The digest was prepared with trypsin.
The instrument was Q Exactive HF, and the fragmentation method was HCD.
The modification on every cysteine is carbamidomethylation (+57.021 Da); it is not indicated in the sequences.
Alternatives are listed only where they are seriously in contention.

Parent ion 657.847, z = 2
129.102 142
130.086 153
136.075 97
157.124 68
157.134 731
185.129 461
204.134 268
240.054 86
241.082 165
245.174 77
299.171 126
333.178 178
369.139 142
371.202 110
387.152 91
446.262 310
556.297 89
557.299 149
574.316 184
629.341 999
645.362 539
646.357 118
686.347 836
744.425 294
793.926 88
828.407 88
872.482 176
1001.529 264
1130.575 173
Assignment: ALEEQVAQLEGK (prob. 0.99)
Precursor neutral mass: 1313.679 Da
Ions assigned:
129.102 142 y(1)-H2O
130.086 153 y(1)-NH3
136.075 97 ?
157.124 68 ?
157.134 731 a(2)
185.129 461 b(2)
204.134 268 y(2)
240.054 86 ?
241.082 165 ?
245.174 77 ?
299.171 126 internal QVA
333.178 178 y(3)
369.139 142 internal EEQ-H2O
371.202 110 ?
387.152 91 internal EEQ
446.262 310 y(4)
556.297 89 ?
557.299 149 y(5)-NH3
574.316 184 y(5)
629.341 999 ?
645.362 539 y(6)
646.357 118 ?
686.347 836 ?
744.425 294 y(7)
793.926 88 ?
828.407 88 ?
872.482 176 y(8)
1001.529 264 y(9)
1130.575 173 y(10)